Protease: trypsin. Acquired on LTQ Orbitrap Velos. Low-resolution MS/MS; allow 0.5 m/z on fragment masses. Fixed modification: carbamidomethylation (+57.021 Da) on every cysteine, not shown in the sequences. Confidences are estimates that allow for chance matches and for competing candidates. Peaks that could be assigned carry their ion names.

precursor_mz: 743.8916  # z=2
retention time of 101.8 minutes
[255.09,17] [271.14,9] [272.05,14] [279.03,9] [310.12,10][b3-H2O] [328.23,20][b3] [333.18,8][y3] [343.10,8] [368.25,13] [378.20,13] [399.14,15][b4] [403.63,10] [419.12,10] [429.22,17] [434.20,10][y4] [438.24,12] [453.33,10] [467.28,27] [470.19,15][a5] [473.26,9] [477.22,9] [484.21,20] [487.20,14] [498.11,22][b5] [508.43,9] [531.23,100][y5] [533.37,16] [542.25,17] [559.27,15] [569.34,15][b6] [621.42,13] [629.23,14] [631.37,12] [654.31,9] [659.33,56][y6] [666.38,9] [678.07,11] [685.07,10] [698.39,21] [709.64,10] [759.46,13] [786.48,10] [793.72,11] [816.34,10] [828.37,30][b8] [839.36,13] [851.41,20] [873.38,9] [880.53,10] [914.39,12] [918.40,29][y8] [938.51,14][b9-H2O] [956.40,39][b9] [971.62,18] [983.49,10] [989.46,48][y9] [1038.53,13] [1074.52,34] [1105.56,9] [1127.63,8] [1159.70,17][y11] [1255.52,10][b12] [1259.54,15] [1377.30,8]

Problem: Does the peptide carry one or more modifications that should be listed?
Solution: Negative.

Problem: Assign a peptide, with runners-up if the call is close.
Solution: DLVAVACVQPTTGR - very high

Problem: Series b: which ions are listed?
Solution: b3, b4, b5, b6, b8, b9 and b12.

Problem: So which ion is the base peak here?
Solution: The peak at m/z 531.23 is the ion y5, which here means the last 5 residues (PTTGR), charge 1+.

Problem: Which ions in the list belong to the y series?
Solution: y3, y4, y5, y6, y8, y9 and y11.

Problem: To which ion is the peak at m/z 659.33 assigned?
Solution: m/z: 659.33 | Ion: y6 | Description: the last 6 residues (QPTTGR), charge 1+